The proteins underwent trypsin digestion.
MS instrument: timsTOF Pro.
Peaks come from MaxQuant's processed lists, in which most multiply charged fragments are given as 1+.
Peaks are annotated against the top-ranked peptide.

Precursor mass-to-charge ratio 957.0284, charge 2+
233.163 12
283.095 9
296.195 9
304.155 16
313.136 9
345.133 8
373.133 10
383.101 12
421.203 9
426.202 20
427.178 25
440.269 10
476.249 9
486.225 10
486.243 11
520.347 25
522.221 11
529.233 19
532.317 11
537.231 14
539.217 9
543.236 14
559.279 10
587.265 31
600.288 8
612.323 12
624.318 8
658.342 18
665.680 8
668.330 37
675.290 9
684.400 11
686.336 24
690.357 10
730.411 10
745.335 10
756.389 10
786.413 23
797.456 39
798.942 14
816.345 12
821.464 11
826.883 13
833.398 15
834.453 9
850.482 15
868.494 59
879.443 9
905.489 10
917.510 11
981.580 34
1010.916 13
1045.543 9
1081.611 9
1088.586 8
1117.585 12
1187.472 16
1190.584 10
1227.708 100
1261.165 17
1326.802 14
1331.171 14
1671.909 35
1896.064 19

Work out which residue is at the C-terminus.
Lysine, symbol K.

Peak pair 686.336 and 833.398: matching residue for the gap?
Gap of 147.062 observed, consistent with residue mass 147.068 for phenylalanine (F).

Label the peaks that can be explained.
520.35 [y4] | 797.46 [y6 +NY] | 868.49 [y7 +A] | 981.58 [y8 +L] | 1227.71 [y10 +FV] | 1326.80 [y11 +V] | 486.23 [b4] | 587.27 [b5 +T] | 686.34 [b6 +V] | 833.40 [b7 +F] | 1045.54 [b9 +VL] | 532.32 [y9-17(2+)] | 668.33 [b6-18] | 658.34 [a6] | 373.13 [int. EQD]

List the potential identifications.
LEQDTVFVLANYILFK
Conf.: confident